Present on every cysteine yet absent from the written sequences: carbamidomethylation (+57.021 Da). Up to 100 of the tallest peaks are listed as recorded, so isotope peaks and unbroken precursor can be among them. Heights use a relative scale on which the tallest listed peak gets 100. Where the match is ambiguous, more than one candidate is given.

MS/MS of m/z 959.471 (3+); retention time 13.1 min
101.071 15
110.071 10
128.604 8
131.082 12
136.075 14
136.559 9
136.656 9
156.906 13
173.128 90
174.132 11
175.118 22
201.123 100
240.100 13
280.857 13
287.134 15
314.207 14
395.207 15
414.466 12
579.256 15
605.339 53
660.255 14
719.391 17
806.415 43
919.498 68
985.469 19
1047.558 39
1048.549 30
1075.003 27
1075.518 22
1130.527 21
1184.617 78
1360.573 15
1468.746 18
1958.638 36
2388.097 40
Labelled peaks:
* 175.118 = y1 +R
* 395.207 = y3 +GY
* 605.339 = y5 +PI
* 719.391 = y6 +N
* 806.415 = y7 +S
* 919.498 = y8 +L
* 1047.558 = y9 +Q
* 1184.617 = y10 +H
* 1468.746 = y13 +GNL
* 1075.003 = y18(2+)
* 201.123 = b2 +SL
* 314.207 = b3 +L
* 2388.097 = y20-NH3
* 173.128 = a2
* 287.134 = internal SAQ
* 101.071 = imm. Q
* 110.071 = imm. H
* 136.075 = imm. Y
* 174.132 = a2 iso1
Rank 1: SLLSAQQYQEMEGNLHQLSNPIGYR, 50% or SLLSAQQYQEMEGNLHQLSNPLGYR, 50%
Leucine and isoleucine cannot be told apart here.

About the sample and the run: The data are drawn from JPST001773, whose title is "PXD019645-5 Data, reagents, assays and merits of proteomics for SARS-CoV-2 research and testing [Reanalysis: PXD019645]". The enzyme used for digestion was trypsin. Which instrument? Orbitrap Fusion Lumos.